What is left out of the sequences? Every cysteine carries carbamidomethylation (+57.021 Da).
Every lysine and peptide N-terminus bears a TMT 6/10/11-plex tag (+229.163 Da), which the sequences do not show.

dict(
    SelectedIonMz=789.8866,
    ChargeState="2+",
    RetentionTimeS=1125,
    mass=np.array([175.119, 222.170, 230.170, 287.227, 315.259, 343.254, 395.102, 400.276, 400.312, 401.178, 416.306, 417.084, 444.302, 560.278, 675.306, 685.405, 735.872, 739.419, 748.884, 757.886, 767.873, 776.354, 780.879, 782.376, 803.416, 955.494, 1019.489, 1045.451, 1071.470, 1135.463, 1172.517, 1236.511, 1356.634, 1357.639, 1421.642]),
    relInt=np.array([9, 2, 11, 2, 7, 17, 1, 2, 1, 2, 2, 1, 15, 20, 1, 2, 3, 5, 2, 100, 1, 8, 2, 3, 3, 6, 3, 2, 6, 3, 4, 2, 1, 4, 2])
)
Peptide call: ITPM(ox)DTDAANER
Certainty: 99%
Modifications: oxidation on M4; Calculated mass: 1577.7558 Da; Precursor mass error: +1.8 ppm; Matched intensity: 88%; Cleavages seen: 6 of 11; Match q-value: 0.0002; Protein match: DNA-binding protein (DQK91_02455, A0A6P1ZLI1); Position in protein: 21-32; Neutral mass: 1577.759 Da; Order not shown by the fragments: P3-D5, A8-E11
Fragment matches: 175.119 [y1]; 230.170 [whole tag]; 315.259 [a1]; 343.254 [b1]; 401.178 [y3-NH3]; 416.306 [a2]; 444.302 [b2]; 560.278 [y5]; 675.306 [y6]; 739.419 [b5-CH4SO]; 757.886 [p-CH4SO++]; 776.354 [y7]; 780.879 [p-H2O++]; 803.416 [b5]; 955.494 [b7-CH4SO]; 1019.489 [b7]; 1071.470 [y10-CH4SO]; 1135.463 [y10]; 1172.517 [y11-CH4SO]; 1236.511 [y11]

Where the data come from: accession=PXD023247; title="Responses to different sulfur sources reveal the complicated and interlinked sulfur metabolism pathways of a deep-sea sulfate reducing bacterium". Biological source: Oceanidesulfovibrio marinus. Proteins were subjected to digestion with trypsin. These are HCD spectra acquired on Q Exactive Plus.